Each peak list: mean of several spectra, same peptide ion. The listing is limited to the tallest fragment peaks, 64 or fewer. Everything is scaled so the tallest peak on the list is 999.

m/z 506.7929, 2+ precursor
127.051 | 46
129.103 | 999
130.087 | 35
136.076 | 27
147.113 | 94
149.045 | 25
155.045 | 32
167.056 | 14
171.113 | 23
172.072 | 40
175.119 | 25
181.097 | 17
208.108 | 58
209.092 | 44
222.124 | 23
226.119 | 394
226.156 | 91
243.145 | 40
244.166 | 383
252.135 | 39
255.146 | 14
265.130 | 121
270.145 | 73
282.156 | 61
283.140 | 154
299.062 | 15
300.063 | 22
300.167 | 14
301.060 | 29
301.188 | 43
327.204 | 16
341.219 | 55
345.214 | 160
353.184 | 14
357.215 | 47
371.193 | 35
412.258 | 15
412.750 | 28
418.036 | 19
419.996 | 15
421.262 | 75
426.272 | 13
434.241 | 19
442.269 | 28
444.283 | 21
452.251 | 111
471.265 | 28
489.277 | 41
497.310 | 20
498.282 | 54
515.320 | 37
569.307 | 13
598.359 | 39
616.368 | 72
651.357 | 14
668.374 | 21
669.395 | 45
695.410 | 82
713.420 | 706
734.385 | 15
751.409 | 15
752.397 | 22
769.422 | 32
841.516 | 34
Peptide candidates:
- GNKPTAVTPK | 0.99
Explained intensity: 72%
Residues the ladder does not order: G1-N2
Peak identities:
147.113 → y(1)
244.166 → y(2)
345.214 → y(3)
444.283 → y(4)
515.320 → y(5)
616.368 → y(6)
713.420 → y(7)
357.215 → y(7)++
841.516 → y(8)
421.262 → y(8)++
172.072 → b(2)
300.167 → b(3)
569.307 → b(6)
668.374 → b(7)
769.422 → b(8)
129.103 → y(1)-H2O
130.087 → y(1)-NH3
226.156 → y(2)-H2O
327.204 → y(3)-H2O
426.272 → y(4)-H2O
497.310 → y(5)-H2O
598.359 → y(6)-H2O
695.410 → y(7)-H2O
412.258 → y(8)-H2O++
412.750 → y(8)-NH3++
155.045 → b(2)-NH3
282.156 → b(3)-H2O
283.140 → b(3)-NH3
751.409 → b(8)-H2O
752.397 → b(8)-NH3
171.113 → int. AV
243.145 → int. NK
252.135 → int. PTA-H2O
270.145 → int. PTA

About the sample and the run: Sample from Escherichia coli. Which fragmentation method? HCD.